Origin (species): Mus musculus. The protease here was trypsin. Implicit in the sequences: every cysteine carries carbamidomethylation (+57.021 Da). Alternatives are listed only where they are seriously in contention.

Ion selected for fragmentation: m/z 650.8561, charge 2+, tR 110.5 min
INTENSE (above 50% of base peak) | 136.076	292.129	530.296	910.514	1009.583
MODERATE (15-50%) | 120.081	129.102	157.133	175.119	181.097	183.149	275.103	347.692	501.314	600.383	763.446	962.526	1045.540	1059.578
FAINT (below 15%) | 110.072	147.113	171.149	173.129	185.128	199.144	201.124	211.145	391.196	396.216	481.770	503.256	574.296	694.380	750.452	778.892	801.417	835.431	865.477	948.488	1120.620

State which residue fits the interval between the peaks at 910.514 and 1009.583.
For a gap of 99.069, the match is valine (V), with residue mass 99.068.

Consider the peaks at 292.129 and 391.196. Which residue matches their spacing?
That is a gap of 99.067, so it matches valine (V) (residue mass 99.068).

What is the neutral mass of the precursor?
Neutral mass: 1299.698 Da; formula: (m/z − 1.00728) × 2.

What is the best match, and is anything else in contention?
YQVFYVGVGLR 99%

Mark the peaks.
175.12 = y1; 501.31 = y5; 600.38 = y6; 763.45 = y7; 910.51 = y8; 1009.58 = y9; 292.13 = b2; 391.20 = b3; 1120.62 = y10-NH3; 275.10 = b2-NH3; 120.08 = imm. F; 136.08 = imm. Y

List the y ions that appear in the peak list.
y1, y5, y6, y7, y8 and y9.